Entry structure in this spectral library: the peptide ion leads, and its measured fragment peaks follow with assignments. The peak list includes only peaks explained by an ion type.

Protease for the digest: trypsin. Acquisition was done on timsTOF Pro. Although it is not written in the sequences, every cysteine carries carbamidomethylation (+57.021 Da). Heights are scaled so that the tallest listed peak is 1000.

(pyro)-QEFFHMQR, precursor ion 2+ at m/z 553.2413
```text
[303.173,533] = y2
[360.146,172] = a3
[434.214,901] = y3
[544.244,110] = precursor-H2O++
[571.267,1000] = y4
[672.267,290] = b5
[718.337,393] = y5
```
Match probability: 0.95

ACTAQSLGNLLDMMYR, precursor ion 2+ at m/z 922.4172
```text
[232.071,105] = b2
[315.112,130] = b3-H2O
[404.157,439] = b4
[469.219,263] = y3
[532.213,110] = b5
[600.256,474] = y4
[619.245,702] = b6
[714.317,284] = b7-H2O
[715.285,192] = y5
[732.315,264] = b7
[747.855,103] = y13-NH3++
[771.346,192] = b8-H2O
[789.346,96] = b8
[806.890,100] = y14++
[828.361,293] = y6
[903.387,83] = b9
[913.412,560] = precursor-H2O++
[941.460,146] = y7
[1016.476,114] = b10
[1055.506,137] = y8
[1112.517,1000] = y9
[1225.618,75] = y10
[1226.596,178] = b12-H2O
[1227.579,66] = b12-NH3
[1294.621,80] = y11-H2O
[1312.629,150] = y11
[1440.675,141] = y12
```
Match probability: 0.99

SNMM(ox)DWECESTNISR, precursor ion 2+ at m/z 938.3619
```text
[262.148,389] = y2
[333.118,337] = b3
[375.232,172] = y3
[394.104,99] = internal-MM(ox)D
[480.146,169] = b4
[489.271,684] = y4
[577.176,217] = b5-H2O
[578.144,100] = b5-NH3
[590.311,324] = y5
[595.181,525] = b5
[677.351,910] = y6
[763.236,130] = b6-H2O
[772.306,153] = y12++
[772.801,172] = y12++ 13C
[781.268,100] = b6
[806.388,265] = y7
[828.808,290] = y13-H2O++
[894.854,122] = y14++
[910.299,456] = b7
[929.349,422] = precursor-H2O++
[929.843,740] = precursor-NH3++
[966.425,1000] = y8
[1095.478,230] = y9
[1268.399,101] = b10-H2O
[1281.549,201] = y10
[1396.576,144] = y11
```
Match probability: 0.99

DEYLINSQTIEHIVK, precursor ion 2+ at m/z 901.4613
```text
[408.135,721] = b3
[496.313,360] = y4
[519.284,41] = y9-NH3++
[521.215,1000] = b4
[606.303,141] = a5
[625.356,210] = y5
[634.300,341] = b5
[641.351,74] = y11++
[689.382,60] = y12-NH3++
[697.906,55] = y12++
[731.309,43] = b6-NH3
[738.438,148] = y6
[770.919,60] = y13-NH3++
[779.450,52] = y13++
[835.384,80] = b7
[839.491,273] = y7
[892.932,97] = precursor-NH3++
[950.527,47] = y8-NH3
[963.431,119] = b8
[967.554,76] = y8
[1054.591,48] = y9
[1150.613,48] = y10-H2O
[1159.536,59] = b10-H2O
[1168.618,743] = y10
[1281.693,93] = y11
```
Match probability: 0.99

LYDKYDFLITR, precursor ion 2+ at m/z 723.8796
```text
[249.154,49] = a2
[277.153,58] = b2
[389.252,149] = y3
[392.187,117] = b3
[485.300,79] = y4-NH3
[502.331,187] = y4
[520.273,17] = b4
[528.291,412] = y8++
[585.801,346] = y9++
[586.311,54] = b9++
[586.818,61] = b9++ 13C
[649.403,113] = y5
[667.335,264] = y10++
[714.873,122] = precursor-H2O++
[764.419,795] = y6
[798.357,35] = b6
[927.412,31] = b7-H2O
[927.484,1000] = y7
[1055.571,45] = y8
[1058.514,58] = b8
[1152.594,79] = y9-H2O
[1170.602,199] = y9
[1171.602,576] = b9
```
Match probability: 0.99

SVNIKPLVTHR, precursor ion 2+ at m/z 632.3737
```text
[242.182,11] = internal-IK
[301.146,196] = b3
[312.171,19] = y2
[386.235,34] = a4
[396.193,30] = y3-NH3
[411.255,12] = internal-PLVT
[413.220,31] = y3
[414.231,49] = b4
[425.760,41] = y7++
[482.299,21] = y8++
[495.263,15] = y4-NH3
[512.292,23] = y4
[530.809,21] = y9-NH3++
[539.321,114] = y9++
[542.316,10] = b5
[548.311,13] = internal-PLVTH
[625.370,78] = y5
[704.408,11] = y6-H2O
[705.396,62] = y6-NH3
[722.420,1000] = y6
[832.500,22] = y7-H2O
[850.515,340] = y7
[963.590,84] = y8
[1077.640,81] = y9
```
Match probability: 0.99